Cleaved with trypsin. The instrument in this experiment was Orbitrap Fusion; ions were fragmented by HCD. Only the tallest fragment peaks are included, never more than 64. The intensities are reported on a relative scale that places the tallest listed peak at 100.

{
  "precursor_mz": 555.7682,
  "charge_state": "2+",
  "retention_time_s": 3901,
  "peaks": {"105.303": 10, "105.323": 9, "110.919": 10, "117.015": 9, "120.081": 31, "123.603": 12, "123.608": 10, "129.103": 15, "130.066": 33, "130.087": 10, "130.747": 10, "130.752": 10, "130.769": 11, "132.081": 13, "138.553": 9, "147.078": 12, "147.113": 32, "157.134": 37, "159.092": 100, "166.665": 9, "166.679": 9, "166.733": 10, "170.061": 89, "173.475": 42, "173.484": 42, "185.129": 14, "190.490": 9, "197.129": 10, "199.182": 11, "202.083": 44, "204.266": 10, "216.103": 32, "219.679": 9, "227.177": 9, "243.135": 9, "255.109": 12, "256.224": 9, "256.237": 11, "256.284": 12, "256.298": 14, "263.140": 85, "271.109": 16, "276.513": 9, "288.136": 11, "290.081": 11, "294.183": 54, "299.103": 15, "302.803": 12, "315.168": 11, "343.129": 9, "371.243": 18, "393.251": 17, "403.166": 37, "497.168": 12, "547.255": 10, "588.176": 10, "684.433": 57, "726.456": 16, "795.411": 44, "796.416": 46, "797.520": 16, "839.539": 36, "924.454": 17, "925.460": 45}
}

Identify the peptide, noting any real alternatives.
1) WEC[+57.0215]ELVFK | high, 99%

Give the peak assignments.
120.081 → immonium F
129.103 → y1-H2O
130.087 → y1-NH3
147.113 → y1
159.092 → immonium W
288.136 → a2
294.183 → y2
393.251 → y3
403.166 → C[+57.0215]EL internal
547.255 → parent-NH3²⁺
795.411 → y6
924.454 → y7

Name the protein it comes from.
sulfate adenylyltransferase (sat, Q72CI8), residues 130 to 137.

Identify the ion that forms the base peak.
The ion immonium W accounts for m/z 159.092: the immonium ion of tryptophan.